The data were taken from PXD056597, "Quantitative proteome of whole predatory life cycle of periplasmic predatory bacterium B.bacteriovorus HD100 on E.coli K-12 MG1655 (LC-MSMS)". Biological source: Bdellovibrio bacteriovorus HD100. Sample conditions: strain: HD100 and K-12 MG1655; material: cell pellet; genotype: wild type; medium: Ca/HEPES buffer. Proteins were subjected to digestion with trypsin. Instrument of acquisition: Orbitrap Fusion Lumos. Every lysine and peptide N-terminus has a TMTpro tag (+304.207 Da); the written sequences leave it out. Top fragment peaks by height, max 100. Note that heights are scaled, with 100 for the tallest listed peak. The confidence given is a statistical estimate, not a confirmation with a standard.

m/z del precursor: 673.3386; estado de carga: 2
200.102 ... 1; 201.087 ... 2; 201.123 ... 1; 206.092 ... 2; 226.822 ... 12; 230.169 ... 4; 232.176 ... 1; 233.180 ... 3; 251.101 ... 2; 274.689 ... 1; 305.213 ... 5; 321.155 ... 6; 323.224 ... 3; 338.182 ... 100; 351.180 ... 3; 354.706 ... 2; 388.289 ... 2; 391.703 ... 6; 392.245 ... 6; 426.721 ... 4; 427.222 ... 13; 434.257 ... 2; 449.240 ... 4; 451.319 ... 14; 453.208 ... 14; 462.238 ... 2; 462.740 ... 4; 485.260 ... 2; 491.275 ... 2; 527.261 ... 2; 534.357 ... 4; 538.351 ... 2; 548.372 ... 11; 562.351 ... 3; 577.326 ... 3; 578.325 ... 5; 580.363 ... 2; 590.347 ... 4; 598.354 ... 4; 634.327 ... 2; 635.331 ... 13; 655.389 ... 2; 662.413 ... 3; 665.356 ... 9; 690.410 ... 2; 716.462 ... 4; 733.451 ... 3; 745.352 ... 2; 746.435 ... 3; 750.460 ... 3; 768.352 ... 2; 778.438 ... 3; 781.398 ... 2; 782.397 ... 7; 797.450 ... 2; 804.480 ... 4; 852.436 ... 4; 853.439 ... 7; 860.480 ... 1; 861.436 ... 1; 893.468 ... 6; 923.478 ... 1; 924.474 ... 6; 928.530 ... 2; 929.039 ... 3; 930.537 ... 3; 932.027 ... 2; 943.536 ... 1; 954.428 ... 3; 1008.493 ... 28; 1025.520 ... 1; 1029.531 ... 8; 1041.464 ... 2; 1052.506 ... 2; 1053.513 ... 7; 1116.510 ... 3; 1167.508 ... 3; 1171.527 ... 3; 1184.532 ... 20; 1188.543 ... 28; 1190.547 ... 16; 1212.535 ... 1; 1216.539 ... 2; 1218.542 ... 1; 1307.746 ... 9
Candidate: SWSIDDYR (0.98)
Modified residues: only the fixed ones | Formula: C54[13C]7H89N13[15N]2O19 | Measured neutral mass: 1344.663 Da | Stretches of unproven order: Y7-R8
Annotation: whole tag at 305.213, y2-NH3 at 321.155, y2 at 338.182, b1 at 392.245, y3 at 453.208, b2 at 578.325, b3 at 665.356, y6 at 768.352, b4 at 778.438, b5 at 893.468, y7 at 954.428, b6 at 1008.493
Probably co-isolated: TNDFAAEVAAQM[+15.9949]K, charge 3, m/z 674.03; its peaks: y1 at 451.319, y2 at 598.354, b3 at 635.331, b4 at 782.397, y4 at 797.450, b5 at 853.439, b6 at 924.474, b7 at 1053.513